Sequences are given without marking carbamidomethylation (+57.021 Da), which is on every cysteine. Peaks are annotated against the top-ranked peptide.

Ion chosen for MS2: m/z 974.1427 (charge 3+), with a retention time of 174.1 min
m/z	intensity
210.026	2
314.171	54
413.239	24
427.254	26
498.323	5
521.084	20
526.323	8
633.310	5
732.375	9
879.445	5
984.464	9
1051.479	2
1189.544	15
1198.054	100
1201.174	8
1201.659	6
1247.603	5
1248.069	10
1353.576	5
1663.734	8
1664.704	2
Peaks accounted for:
1051.479: y10
1353.576: y13
1663.734: y15
1198.054: y22^2+
1247.603: y23^2+
314.171: b3
427.254: b4
526.323: b5
1189.544: y22-NH3^2+
413.239: int. AELV
633.310: int. PGNLNH
Top hit: IAELVPGNLNHVFYTNSGSECADTALK
Confidence: toss-up

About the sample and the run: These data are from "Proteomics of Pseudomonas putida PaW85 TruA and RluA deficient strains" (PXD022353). Sample: Pseudomonas putida KT2440. Experimental condition: strain: PaW85 (KT2440 isogenic); material: whole cells; genotype: wild type; medium: M9 glucose + casamino acids; time: mid-log phase. Cleavage enzyme: trypsin. Recorded on LTQ Orbitrap XL.